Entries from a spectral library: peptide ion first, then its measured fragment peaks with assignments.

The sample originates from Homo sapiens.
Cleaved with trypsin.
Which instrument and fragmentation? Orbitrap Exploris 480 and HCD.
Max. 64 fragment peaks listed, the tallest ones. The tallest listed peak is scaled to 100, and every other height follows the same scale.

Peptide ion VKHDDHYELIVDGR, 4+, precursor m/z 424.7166
120.0810 : 9 / 129.1025 : 60 / 130.0865 : 4 / 136.0759 : 45 imm Y / 143.1184 : 15 /
147.0448 : 4 / 147.1130 : 6 / 155.0702 : 14 / 158.0929 : 14 y1-NH3+ / 171.1130 : 5 /
175.1193 : 28 y1+ / 197.1299 : 5 / 215.1143 : 11 y2-NH3+ / 223.6226 : 7 y4++ / 225.0978 : 4 /
228.1710 : 9 b2+ / 228.4536 : 11 / 228.4862 : 11 / 232.1406 : 98 y2+ / 234.1314 : 5 /
251.1497 : 7 / 293.1131 : 5 YE internal / 312.1320 : 4 / 330.1417 : 6 y3-NH3+ / 338.1840 : 3 /
347.1677 : 100 y3+ / 366.1453 : 14 / 368.1209 : 4 HDD internal / 399.1473 : 7 / 400.7095 : 4 /
407.1704 : 4 / 408.1589 : 3 / 415.2301 : 4 / 434.2083 : 13 / 446.2362 : 53 y4+ /
448.2061 : 24 b7++ / 455.6905 : 5 / 456.2280 : 9 / 463.1941 : 7 / 477.1888 : 5 /
491.2522 : 3 / 498.7311 : 8 / 503.7254 : 6 b8-H2O++ / 505.1784 : 4 HDDH internal / 512.7269 : 73 b8++ /
524.2412 : 8 / 528.7214 : 4 / 546.7604 : 6 / 555.2740 : 14 / 559.3237 : 4 y5+ /
560.2613 : 4 b9-H2O++ / 569.2678 : 37 b9++ / 613.3425 : 4 / 668.2360 : 6 / 704.3452 : 4 a6+ /
710.3923 : 7 / 732.3424 : 9 b6+ / 797.2820 : 17 / 910.3729 : 13 / 925.3889 : 4 /
953.3795 : 5 / 1024.4492 : 12 b8+ / 1137.5272 : 5 b9+ / 1172.1183 : 5
Reliability: 0.98